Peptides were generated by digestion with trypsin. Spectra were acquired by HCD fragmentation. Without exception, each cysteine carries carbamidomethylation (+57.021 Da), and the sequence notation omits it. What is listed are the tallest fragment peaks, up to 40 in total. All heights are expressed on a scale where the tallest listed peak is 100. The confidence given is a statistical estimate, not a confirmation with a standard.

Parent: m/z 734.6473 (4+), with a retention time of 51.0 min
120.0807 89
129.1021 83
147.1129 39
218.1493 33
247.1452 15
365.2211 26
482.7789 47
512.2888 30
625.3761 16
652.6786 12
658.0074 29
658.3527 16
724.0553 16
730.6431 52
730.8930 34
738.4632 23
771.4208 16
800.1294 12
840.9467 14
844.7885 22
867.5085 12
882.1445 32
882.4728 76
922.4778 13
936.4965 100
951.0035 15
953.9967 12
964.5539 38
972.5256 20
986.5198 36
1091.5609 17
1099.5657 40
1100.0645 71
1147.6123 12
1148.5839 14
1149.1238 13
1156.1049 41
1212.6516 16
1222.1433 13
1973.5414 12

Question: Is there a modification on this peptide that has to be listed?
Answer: No, nothing to report.

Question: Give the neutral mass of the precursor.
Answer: It comes to 2934.560 Da, via (m/z − 1.00728) × 4.

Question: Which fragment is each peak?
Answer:
mz,ion
120.0807,Imm-F
129.1021,y1-H2O
147.1129,y1
218.1493,y2
365.2211,y3
482.7789,y8++
512.2888,y4
625.3761,y5
658.0074,b15+++
738.4632,y6
867.5085,y7
882.1445,y21+++
882.4728,y21+++ iso1
936.4965,y22+++
951.0035,b14++
964.5539,y8
986.5198,b15++
1099.5657,b17++
1100.0645,b17++ iso1
1147.6123,b18-NH3++
1156.1049,b18++
1212.6516,b19++

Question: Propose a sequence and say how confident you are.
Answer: KYLYEIARRHPYFYAPELLFFAK, 99%

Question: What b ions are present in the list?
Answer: b14, b15, b17, b18 and b19.

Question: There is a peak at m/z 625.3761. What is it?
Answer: The signal at m/z 625.3761 corresponds to y5, namely the last 5 residues (LFFAK), charge 1+.

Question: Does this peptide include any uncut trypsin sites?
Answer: 3, located after K1, R8 and R9.

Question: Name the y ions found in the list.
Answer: y1, y2, y3, y4, y5, y6, y7, y8, y21 and y22.